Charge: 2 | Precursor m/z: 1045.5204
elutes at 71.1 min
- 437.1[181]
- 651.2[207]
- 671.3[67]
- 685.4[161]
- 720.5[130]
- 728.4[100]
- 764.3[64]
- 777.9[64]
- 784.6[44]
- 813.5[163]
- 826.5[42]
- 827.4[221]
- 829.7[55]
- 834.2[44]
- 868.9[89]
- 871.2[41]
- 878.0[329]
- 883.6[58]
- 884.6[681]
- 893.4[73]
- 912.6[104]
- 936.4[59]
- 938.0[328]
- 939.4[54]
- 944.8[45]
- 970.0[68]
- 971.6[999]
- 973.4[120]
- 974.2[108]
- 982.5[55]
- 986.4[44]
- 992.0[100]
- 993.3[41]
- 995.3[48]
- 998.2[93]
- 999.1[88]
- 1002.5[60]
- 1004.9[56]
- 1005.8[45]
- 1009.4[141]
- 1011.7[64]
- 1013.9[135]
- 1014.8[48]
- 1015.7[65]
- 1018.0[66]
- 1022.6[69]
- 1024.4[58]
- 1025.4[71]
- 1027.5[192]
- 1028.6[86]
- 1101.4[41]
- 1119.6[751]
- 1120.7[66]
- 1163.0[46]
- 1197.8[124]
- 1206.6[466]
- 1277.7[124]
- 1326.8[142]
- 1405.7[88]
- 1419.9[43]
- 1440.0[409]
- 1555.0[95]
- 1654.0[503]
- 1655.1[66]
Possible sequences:
1) [TMT6plex]-IATK[Acetyl]QASPEEIDVTSDD	high
Chemical formula: C85[13C]4H145N20[15N]O36
Monoisotopic mass: 2089.0266 Da
Explained intensity: 66%
Protein: Homeobox protein EMX2 (EMX2, Q04743)
Interpreted peaks:
- 437.1[181] (y(4))
- 651.2[207] (y(6))
- 671.3[67] (unknown)
- 685.4[161] (b(4))
- 720.5[130] (b(11)^2)
- 728.4[100] (unknown)
- 764.3[64] (y(7))
- 777.9[64] (unknown)
- 784.6[44] (unknown)
- 813.5[163] (b(5))
- 826.5[42] (unknown)
- 827.4[221] (b(13)^2)
- 829.7[55] (unknown)
- 834.2[44] (unknown)
- 868.9[89] (unknown)
- 871.2[41] (unknown)
- 878.0[329] (b(14)^2)
- 883.6[58] (unknown)
- 884.6[681] (b(6))
- 893.4[73] (y(8))
- 912.6[104] (unknown)
- 936.4[59] (unknown)
- 938.0[328] (unknown)
- 939.4[54] (unknown)
- 944.8[45] (unknown)
- 970.0[68] (unknown)
- 971.6[999] (b(7))
- 973.4[120] (unknown)
- 974.2[108] (unknown)
- 982.5[55] (unknown)
- 986.4[44] (unknown)
- 992.0[100] (unknown)
- 993.3[41] (unknown)
- 995.3[48] (unknown)
- 998.2[93] (unknown)
- 999.1[88] (unknown)
- 1002.5[60] (unknown)
- 1004.9[56] (unknown)
- 1005.8[45] (unknown)
- 1009.4[141] (unknown)
- 1011.7[64] (unknown)
- 1013.9[135] (unknown)
- 1014.8[48] (unknown)
- 1015.7[65] (unknown)
- 1018.0[66] (unknown)
- 1022.6[69] (y(9))
- 1024.4[58] (unknown)
- 1025.4[71] (unknown)
- 1027.5[192] (unknown)
- 1028.6[86] (unknown)
- 1101.4[41] (y(10)-18)
- 1119.6[751] (y(10))
- 1120.7[66] (y(10) iso1)
- 1163.0[46] (unknown)
- 1197.8[124] (b(9))
- 1206.6[466] (y(11))
- 1277.7[124] (y(12))
- 1326.8[142] (b(10))
- 1405.7[88] (y(13))
- 1419.9[43] (unknown)
- 1440.0[409] (b(11))
- 1555.0[95] (b(12))
- 1654.0[503] (b(13))
- 1655.1[66] (b(13) iso1)

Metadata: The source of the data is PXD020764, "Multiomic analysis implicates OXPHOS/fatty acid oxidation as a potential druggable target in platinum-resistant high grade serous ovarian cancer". The sample is from Homo sapiens. Recorded for this sample: material: cells; health: high grade serous ovarian cancer; extract: acetyl-lysine peptide enrichment (acetylome); multiplexed conditions: cell line pairs (platinum-sensitive and resistant), carboplatin 8 h, 24 h or vehicle, plus bridge channel. Proteins were subjected to digestion with trypsin. How were the spectra acquired? On Orbitrap Fusion, using CID. The fragment scans are low resolution (about ±0.5 m/z).